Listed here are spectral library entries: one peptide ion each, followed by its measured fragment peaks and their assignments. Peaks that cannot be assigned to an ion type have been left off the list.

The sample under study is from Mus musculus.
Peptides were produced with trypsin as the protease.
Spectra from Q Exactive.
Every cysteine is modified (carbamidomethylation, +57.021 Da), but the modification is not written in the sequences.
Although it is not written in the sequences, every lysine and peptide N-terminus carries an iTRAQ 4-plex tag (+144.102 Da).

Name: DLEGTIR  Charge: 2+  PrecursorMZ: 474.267
112.087 : 66 R-NH3 immonium; 145.109 : 189 whole tag;
158.092 : 289 y1-NH3; 175.119 : 999 y1;
232.141 : 221 a1; 260.136 : 663 b1;
271.176 : 138 y2-NH3; 288.118 : 45 internal EGT;
288.203 : 41 y2; 345.225 : 62 a2;
373.222 : 106 b2; 428.261 : 44 y4-H2O;
429.244 : 73 y4-NH3; 446.272 : 560 y4;
502.263 : 131 b3; 557.304 : 39 y5-H2O;
559.284 : 159 b4; 575.314 : 196 y5;
632.338 : 47 a5; 642.322 : 181 b5-H2O;
660.336 : 89 b5; 688.398 : 487 y6
Estimated confidence: high, 99%